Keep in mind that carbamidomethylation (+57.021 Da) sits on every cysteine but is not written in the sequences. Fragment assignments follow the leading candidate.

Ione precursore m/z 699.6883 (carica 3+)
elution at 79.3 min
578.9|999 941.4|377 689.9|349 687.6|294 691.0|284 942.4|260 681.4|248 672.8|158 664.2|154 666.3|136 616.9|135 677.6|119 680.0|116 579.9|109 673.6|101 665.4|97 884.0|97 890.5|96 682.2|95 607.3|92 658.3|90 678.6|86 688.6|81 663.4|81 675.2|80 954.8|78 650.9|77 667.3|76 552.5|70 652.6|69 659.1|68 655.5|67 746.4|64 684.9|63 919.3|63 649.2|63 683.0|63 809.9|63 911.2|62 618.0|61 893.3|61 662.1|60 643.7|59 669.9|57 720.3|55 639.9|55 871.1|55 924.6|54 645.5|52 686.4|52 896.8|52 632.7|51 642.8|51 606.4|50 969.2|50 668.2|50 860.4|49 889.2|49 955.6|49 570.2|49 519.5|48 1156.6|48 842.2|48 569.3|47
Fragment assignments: 578.9 y10^2; 941.4 b9; 942.4 b9 isotope; 607.3 y5; 720.3 y6; 1156.6 y10
Peptide matches:
- ILEGADQDVPPELLDMVSR (prob. 0.90)
Calculated monoisotopic mass: 2096.0460 Da
Precursor error: -1.4 ppm
Matched intensity: 26%
Bond coverage: 3 of 18
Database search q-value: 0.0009
Observed mass: 2096.043 Da

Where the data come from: Cleavage enzyme: trypsin. Fragmented using CID. Fragment masses are of low resolution, good to about 0.5 m/z.